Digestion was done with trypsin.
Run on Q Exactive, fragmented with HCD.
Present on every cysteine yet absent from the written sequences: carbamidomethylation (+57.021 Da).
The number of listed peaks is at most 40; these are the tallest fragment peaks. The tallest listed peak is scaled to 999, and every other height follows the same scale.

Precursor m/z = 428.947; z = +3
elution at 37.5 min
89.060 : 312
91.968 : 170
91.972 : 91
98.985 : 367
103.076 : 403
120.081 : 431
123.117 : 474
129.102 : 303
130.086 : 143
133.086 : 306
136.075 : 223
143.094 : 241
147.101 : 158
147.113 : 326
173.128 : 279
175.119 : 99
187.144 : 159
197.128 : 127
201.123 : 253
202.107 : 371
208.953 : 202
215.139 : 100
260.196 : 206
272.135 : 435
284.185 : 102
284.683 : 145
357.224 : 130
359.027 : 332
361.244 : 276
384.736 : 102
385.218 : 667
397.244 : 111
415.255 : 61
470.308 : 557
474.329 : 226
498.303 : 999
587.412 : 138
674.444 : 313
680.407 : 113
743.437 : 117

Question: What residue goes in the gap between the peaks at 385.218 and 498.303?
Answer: The gap is 113.085, which matches leucine or isoleucine (L/I), residue mass 113.084.

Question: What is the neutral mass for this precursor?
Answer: Subtract 1.00728 from the m/z and multiply the result by 3: 1283.819 Da.

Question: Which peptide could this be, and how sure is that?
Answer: RDLIISLITLK
Assignment confidence: high, 99%

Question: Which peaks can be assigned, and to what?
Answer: 498.303 -> b4 | 385.218 -> b3 | 470.308 -> a4 | 272.135 -> b2 | 147.113 -> y1 | 674.444 -> y6 | 129.102 -> y1-H2O | 361.244 -> y3 | 474.329 -> y4 | 260.196 -> y2 | 130.086 -> y1-NH3 | 587.412 -> y5 | 357.224 -> a3 | 680.407 -> b6-H2O | 415.255 -> internal-SLIT

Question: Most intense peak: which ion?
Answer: It is b4 at m/z 498.303: the first 4 residues (RDLI), charge 1+.

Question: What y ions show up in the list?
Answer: y1, y2, y3, y4, y5 and y6.

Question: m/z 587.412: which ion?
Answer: The ion at m/z 587.412 is y5, corresponding to the last 5 residues (LITLK), charge 1+.

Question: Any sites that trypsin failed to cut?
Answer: 1 in total, after R1.